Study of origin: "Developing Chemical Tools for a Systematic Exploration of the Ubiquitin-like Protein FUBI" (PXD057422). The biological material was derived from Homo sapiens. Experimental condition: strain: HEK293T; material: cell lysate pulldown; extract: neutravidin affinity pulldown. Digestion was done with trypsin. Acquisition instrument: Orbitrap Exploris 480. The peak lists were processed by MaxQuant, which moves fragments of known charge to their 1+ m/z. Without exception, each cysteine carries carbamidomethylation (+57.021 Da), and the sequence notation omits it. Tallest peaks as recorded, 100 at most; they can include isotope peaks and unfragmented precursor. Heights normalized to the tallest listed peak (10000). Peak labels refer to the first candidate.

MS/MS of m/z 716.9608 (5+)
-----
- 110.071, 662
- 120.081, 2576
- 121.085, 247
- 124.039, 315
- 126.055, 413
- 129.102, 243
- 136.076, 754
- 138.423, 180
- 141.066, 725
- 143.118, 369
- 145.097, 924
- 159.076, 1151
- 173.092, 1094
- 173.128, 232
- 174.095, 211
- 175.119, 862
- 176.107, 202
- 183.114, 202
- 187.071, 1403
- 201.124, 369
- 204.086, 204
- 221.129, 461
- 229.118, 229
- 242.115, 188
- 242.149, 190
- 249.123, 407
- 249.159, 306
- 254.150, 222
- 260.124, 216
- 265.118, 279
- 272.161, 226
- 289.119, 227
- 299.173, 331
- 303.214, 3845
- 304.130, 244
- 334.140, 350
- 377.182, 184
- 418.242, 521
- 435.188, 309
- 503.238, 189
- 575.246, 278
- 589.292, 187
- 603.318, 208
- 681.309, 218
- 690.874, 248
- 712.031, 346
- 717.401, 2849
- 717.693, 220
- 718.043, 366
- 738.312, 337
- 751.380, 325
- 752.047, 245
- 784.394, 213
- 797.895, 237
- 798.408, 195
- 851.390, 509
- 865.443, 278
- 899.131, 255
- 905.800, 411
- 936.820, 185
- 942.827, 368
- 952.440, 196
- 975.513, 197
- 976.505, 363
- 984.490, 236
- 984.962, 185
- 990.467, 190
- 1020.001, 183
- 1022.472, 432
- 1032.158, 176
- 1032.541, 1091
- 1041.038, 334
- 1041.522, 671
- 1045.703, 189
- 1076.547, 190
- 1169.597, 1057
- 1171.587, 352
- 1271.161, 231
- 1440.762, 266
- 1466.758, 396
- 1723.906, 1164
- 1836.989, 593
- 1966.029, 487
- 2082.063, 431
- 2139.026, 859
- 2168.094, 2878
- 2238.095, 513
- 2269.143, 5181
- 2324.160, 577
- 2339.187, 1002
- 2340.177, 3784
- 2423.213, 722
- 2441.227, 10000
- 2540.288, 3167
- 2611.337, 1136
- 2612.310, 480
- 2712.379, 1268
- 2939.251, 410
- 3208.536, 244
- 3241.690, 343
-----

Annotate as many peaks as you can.
175.119 [y1 +R], 303.214 [y2 +K], 418.242 [y3 +N[Deamidated]], 975.513 [y8], 1032.541 [y9 +G], 1169.597 [y10 +H], 1466.758 [y13 +SPL], 798.408 [y14^2 +E], 1723.906 [y15 +K], 1836.989 [y16 +I], 1966.029 [y17 +E], 1041.038 [y18^2 +N[Deamidated]], 2168.094 [y19 +S], 2269.143 [y20 +T], 2340.177 [y21 +A], 2441.227 [y22 +T], 2540.288 [y23 +V], 2611.337 [y24 +A], 2712.379 [y25 +T], 187.071 [b2 +GE], 334.140 [b3 +F], 435.188 [b4 +T], 2423.213 [y22-H2O], 575.246 [b6-H2O], 738.312 [b7-H2O], 851.390 [b8-H2O], 952.440 [b9-H2O], 984.490 [b19-H2O^2], 159.076 [a2], 145.097 [internal-TA-CO], 173.092 [internal-TA], 173.128 [internal-VT-CO], 183.114 [internal-VT-H2O], 201.124 [internal-VT], 221.129 [internal-FT-CO], 229.118 [internal-IN[Deamidated]], 242.115 [internal-TGT-H2O], 249.123 [internal-FT], 254.150 [internal-TAV-H2O], 260.124 [internal-TGT], 265.118 [internal-TY], 272.161 [internal-TAV], 110.071 [imm. H], 120.081 [imm. F], 136.076 [imm. Y], 121.085 [imm. F isotope], 174.095 [internal-TA isotope]

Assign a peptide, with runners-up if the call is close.
GEFTGTYITAVTATSN[Deamidated]EIKESPLHGTQNTIN[Deamidated]KR [firm, 98%]

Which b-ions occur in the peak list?
b2, b3 and b4.

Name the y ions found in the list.
y1, y2, y3, y8, y9, y10, y13, y14, y15, y16, y17, y18, y19, y20, y21, y22, y23, y24 and y25.

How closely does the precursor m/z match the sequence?
The error is -0.5 ppm relative to the theoretical m/z of 716.9611.

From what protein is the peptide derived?
Avidin (AVD, P02701, Gallus gallus), residues 51 to 83.